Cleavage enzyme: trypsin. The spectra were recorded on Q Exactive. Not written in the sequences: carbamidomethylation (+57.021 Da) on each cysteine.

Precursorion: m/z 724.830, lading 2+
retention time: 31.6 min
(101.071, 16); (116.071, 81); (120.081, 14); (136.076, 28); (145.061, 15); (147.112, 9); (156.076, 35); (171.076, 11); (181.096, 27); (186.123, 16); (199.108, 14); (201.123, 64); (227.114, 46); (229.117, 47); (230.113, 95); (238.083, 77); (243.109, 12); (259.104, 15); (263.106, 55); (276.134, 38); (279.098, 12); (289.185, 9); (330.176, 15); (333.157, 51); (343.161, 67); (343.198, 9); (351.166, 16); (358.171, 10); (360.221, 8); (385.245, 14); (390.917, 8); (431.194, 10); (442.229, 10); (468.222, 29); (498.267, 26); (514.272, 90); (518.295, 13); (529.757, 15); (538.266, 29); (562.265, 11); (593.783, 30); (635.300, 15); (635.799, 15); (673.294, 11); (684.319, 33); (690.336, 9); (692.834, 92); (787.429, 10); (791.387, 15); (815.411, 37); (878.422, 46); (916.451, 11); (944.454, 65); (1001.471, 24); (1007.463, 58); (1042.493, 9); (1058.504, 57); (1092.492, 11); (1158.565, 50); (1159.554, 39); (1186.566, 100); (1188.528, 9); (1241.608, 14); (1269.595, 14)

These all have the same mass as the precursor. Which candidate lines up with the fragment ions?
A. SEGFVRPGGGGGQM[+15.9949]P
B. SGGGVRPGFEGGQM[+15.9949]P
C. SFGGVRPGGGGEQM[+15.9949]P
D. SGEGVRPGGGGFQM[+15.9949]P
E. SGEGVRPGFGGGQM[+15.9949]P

Option B, SGGGVRPGFEGGQM[+15.9949]P. Per candidate, the matched b and y ions number 8 for A, 13 for B, 7 for C, 7 for D and 9 for E.

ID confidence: 98%
Fragment assignments:
- 101.071: imm(Q)
- 116.071: y1
- 120.081: imm(F)
- 145.061: b2
- 199.108: y2-CH4SO
- 243.109: int(GGQ)
- 259.104: b4
- 263.106: y2
- 330.176: a5
- 358.171: b5
- 431.194: int(PGFE)
- 514.272: b6
- 529.757: b12++
- 593.783: b13++
- 692.834: p-CH4SO++
- 815.411: b9
- 944.454: b10
- 1001.471: b11
- 1058.504: b12
- 1158.565: a13
- 1186.566: b13
- 1269.595: b14-CH4SO